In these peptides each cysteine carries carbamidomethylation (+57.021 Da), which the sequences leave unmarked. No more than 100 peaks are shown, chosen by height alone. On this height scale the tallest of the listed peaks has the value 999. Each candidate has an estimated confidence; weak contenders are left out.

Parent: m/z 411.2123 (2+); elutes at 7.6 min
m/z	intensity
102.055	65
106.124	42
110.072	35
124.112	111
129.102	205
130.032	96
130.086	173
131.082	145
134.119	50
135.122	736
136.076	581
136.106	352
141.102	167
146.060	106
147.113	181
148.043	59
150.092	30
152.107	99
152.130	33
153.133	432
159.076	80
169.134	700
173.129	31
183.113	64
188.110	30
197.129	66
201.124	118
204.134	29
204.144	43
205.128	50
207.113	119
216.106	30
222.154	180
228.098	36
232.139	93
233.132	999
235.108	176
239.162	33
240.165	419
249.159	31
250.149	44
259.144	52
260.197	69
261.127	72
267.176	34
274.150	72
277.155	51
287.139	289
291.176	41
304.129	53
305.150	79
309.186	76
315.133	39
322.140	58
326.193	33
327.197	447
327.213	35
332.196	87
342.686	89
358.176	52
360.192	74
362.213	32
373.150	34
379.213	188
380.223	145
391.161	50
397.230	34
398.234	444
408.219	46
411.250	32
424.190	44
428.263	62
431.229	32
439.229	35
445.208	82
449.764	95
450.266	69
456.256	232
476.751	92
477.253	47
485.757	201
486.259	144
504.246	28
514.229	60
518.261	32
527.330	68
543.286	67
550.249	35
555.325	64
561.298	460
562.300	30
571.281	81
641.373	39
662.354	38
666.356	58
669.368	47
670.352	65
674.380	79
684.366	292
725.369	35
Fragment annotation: y1 +K(+6) (153.133); y2 +S (240.165); y3 +S (327.197); y4 +A (398.234); y5 +Y (561.298); y6 +I (674.380); b2 +M(ox)I (261.127); b3 +Y (424.190); y1-H2O (135.122); y1-NH3 (136.106); y2-H2O (222.154); y3-H2O (309.186); y4-H2O (380.223); y5-H2O (543.286); b2-CH4SO (197.129); b3-CH4SO (360.192); b4-CH4SO (431.229); b5-CH4SO (518.261); a2 (233.132); precursor-CH4SO++ (379.213); int(YAS-H2O) (304.129); int(YAS) (322.140); Imm-Y (136.076); y5 M+1 (562.300)
Likeliest peptide: M(ox)IYASSK(+6)
Est. probability: 99%
Molecular formula: C29[13C]6H58N8O12S
Theoretical neutral mass: 820.4096 Da
Error: +0.5 ppm
Explained intensity: 48%
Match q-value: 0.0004
Measured neutral mass: 820.410 Da

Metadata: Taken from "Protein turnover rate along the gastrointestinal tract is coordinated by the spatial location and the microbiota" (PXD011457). The sample analysed here came from Mus musculus. Recorded for this sample: treatment: germ-free. The proteins underwent trypsin digestion. Fragmentation by HCD.